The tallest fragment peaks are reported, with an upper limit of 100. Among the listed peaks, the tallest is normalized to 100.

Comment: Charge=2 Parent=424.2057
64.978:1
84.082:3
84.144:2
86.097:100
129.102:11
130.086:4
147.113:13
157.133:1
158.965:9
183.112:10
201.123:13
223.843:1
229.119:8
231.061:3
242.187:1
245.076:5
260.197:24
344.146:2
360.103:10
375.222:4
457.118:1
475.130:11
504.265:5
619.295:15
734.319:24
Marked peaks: 147.113 [y1 +K], 260.197 [y2 +L], 375.222 [y3 +D], 504.265 [y4 +E], 619.295 [y5 +D], 734.319 [y6 +D], 229.119 [b2 +LD], 344.146 [b3 +D], 129.102 [y1-H2O], 130.086 [y1-NH3], 242.187 [y2-H2O], 201.123 [a2], 231.061 [int. DD], 245.076 [int. DE], 360.103 [int. DDE], 475.130 [int. DDED], 84.082 [imm K-NH3], 86.097 [imm L/I]
Top candidate: LDDEDLK - 99%
Elemental formula: C35H58N8O16
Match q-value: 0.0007
Source protein: NADP-dependent oxidoreductase domain-containing protein (BJF96_g9469, A0A2J8DSQ4)
Taxon: Verticillium dahliae

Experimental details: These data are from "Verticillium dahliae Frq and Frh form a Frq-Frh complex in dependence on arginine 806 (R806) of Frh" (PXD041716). Sample organism: Verticillium dahliae JR2. Recorded for this sample: strain: JR2; material: mycelium; medium: simulated xylem medium; time: 2 days; extract: GFP pull-down eluate. Enzymatic digestion was performed using trypsin. Source instrument: Q Exactive HF. Where isotope peaks gave a fragment's charge, it was converted to its singly charged m/z.